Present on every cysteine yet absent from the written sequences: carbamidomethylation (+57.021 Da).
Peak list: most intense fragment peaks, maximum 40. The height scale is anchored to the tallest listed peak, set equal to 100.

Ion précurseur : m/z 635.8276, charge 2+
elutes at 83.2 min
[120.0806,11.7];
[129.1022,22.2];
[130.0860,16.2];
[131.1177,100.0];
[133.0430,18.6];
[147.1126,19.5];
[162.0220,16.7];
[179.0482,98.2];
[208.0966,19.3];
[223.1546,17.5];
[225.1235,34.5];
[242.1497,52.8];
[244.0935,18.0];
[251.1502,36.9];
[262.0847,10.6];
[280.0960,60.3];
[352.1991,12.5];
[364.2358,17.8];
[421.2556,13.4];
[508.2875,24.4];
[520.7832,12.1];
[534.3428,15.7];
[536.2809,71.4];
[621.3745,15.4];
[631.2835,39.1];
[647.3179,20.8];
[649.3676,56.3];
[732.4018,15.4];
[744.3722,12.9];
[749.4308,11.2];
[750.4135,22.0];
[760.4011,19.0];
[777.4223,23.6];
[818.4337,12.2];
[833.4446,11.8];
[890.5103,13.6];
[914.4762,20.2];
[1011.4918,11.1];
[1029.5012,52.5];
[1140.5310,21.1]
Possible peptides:
#1 LQDGLLHITTC | 99%
Mods: only the fixed ones; Elemental formula: C54H91N15O18S; Calculated monoisotopic mass: 1269.6387 Da; Bonds covered: 8 of 10; Taxon: Homo sapiens; Measured neutral mass: 1269.641 Da; Order not fixed by the main ion series: L1-Q2, G4-L5
Assigned peaks: 133.0430: imm C(cam), 179.0482: y1, 223.1546: internal-LH-CO, 225.1235: b2-NH3, 242.1497: b2, 244.0935: internal-QD, 251.1502: internal-LH, 262.0847: y2-H2O, 280.0960: y2, 352.1991: internal-HIT, 364.2358: internal-LLH, 421.2556: internal-GLLH, 631.2835: y5, 744.3722: y6, 749.4308: a7, 760.4011: b7-NH3, 777.4223: b7, 890.5103: b8, 914.4762: y8, 1011.4918: y9-H2O, 1029.5012: y9, 1140.5310: y10-NH3

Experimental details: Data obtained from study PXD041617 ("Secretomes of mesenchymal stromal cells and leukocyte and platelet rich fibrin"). The sample originates from Homo sapiens. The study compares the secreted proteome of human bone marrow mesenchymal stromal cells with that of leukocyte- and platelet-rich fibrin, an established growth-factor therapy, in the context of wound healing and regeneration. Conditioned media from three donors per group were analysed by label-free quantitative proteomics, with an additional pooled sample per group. Experimental condition: material: L-PRF conditioned medium; extract: conditioned medium, 3 kDa ultrafiltration. Digestion of the proteins employed trypsin. These are HCD spectra acquired on LTQ Orbitrap Elite.